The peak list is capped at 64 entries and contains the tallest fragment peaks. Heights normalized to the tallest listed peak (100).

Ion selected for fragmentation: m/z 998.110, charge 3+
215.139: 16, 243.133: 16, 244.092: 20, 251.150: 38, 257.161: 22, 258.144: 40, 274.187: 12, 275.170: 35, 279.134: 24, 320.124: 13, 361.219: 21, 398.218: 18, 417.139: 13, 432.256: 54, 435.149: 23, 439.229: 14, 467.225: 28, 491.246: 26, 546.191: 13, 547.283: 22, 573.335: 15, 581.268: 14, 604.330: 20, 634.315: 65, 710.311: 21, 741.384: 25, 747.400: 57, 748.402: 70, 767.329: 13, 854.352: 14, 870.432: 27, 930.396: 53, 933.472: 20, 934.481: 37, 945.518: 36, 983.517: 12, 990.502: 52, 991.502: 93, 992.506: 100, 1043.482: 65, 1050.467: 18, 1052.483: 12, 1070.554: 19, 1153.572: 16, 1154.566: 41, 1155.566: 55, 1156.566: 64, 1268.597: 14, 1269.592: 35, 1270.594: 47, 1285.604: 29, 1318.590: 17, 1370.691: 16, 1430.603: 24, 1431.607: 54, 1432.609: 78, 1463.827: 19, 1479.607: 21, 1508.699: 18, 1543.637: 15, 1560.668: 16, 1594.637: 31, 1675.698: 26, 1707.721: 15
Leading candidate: TDLHNEGYILELDC[Carboxymethyl]C[Carboxymethyl]SSLEHLTDQK - near certain
Theoretical neutral mass: 2991.3114 Da
Share of listed intensity explained: 31%
Cleavages seen: 18 of 24
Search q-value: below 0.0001
Organism: Callithrix jacchus
Measured neutral mass: 2991.308 Da
Stretches of unproven order: T1-H4, C15-S16, T22-D23, Q24-K25
Assigned peaks:
257.161	y2-18
258.144	y2-17
275.170	y2
439.229	a4
467.225	b4
491.246	y4
581.268	b5
604.330	y5
710.311	b6
741.384	y6
767.329	b7
870.432	y7
930.396	b8
983.517	y8
1043.482	b9
1070.554	y9
1156.566	b10
1285.604	b11
1318.590	y11
1479.607	y12
1594.637	y13
1707.721	y14

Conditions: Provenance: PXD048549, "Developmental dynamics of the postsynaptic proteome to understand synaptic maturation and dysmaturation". Organisms in this study: Callithrix jacchus and Mus musculus. Sample conditions: health: normal; time: adult; extract: postsynaptic density fraction. The protease used was trypsin. Fragmentation by HCD; spectra measured on Q Exactive HF-X.